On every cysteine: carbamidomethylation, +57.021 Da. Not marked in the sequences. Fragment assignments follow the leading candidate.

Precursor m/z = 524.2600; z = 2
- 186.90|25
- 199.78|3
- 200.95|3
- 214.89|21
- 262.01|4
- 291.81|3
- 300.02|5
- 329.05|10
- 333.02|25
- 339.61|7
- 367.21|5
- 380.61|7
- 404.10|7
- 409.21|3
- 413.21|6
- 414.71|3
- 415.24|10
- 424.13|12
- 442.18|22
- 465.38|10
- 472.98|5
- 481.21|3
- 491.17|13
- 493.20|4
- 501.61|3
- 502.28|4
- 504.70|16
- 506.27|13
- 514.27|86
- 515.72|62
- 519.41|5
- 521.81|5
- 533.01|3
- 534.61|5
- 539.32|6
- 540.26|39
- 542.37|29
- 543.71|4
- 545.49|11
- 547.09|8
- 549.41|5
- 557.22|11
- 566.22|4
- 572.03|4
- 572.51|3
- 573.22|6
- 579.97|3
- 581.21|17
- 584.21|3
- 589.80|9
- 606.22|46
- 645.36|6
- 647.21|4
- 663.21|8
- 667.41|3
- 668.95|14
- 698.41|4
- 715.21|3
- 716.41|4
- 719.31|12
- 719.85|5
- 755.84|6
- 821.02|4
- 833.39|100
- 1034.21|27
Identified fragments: 333.02 y3 +GTR | 404.10 y4 +A | 491.17 y5 +S | 606.22 y6 +D | 719.31 y7 +L | 833.39 y8 +N | 329.05 b3 +TLN | 442.18 b4 +L | 557.22 b5 +D | 715.21 b7 +SA | 424.13 b4-H2O | 540.26 b5-NH3
Interpretation: TLNLDSAGTR (prob. 99%)
Modified residues: none
Elemental formula: C42H74N14O17
Theoretical neutral mass: 1046.5356 Da
Precursor error: -28.8 ppm
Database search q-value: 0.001
From protein: DUF4214 domain-containing protein (TOL2_C14170, K0NFB3)
Position in protein: 842-851
Organism: Desulfobacula toluolica
Precursor neutral mass: 1046.505 Da

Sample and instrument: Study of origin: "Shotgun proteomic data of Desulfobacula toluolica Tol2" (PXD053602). Species: Desulfobacula toluolica Tol2. The study compares proteomes of the sulfate-reducing bacterium Desulfobacula toluolica Tol2 grown on different organic substrates, as part of a comparative proteogenomic analysis of six Desulfobacteraceae members. Soluble proteins were analysed by gel-free shotgun proteomics for each substrate condition. Digest: trypsin. Run on Bruker Daltonics amaZon series. Fragments were measured at unit resolution, so match them within 0.5 m/z.